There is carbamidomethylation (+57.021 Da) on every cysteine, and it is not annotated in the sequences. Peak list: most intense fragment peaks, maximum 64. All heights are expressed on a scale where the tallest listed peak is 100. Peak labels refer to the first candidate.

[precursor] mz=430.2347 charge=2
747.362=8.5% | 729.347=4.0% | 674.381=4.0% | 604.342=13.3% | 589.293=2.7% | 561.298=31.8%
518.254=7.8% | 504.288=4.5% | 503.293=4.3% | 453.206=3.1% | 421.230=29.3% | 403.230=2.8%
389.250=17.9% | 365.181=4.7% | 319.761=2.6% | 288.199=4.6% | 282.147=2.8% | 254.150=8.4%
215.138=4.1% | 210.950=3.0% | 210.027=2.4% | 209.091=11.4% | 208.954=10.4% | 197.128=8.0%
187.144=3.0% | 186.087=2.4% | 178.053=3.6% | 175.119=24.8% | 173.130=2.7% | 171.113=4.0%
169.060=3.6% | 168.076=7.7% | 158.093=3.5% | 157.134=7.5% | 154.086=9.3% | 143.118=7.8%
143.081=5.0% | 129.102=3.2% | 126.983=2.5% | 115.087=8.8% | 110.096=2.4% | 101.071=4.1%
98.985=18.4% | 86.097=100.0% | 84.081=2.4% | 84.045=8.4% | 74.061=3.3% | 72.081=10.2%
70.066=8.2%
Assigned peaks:
175.119,y1 +R
288.199,y2 +I
389.250,y3 +T
561.298,y5 +GD
674.381,y6 +I
186.087,b2 +QG
168.076,b2-H2O
169.060,b2-NH3
282.147,b3-NH3
453.206,b5-H2O
101.071,a1
158.093,a2
421.230,precursor-H2O++
143.118,int(GI-CO)
171.113,int(GI)
187.144,int(TI-CO)
197.128,int(TI-H2O)
215.138,int(TI)
74.061,Imm-T
84.045,Imm-Q-NH3
86.097,Imm-L/I
Interpretation: QGIGDTIR 0.99
Elemental formula: C35H62N12O13
Calculated monoisotopic mass: 858.4559 Da
Mass error: -1.3 ppm
Backbone bonds with an ion: 5 of 7
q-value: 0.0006
Source protein: 4-hydroxy-3-methylbut-2-en-1-yl diphosphate synthase (flavodoxin) (ispG, A0A9R0U7D7)
Residues: 246-253
Taxon: Amycolatopsis mediterranei
Neutral mass: 858.455 Da

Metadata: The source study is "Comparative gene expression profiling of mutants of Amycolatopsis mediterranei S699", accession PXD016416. Sample source (organism): Amycolatopsis mediterranei S699. Sample conditions: material: cells. Proteolysis was carried out with trypsin. Instrument for these spectra: Q Exactive.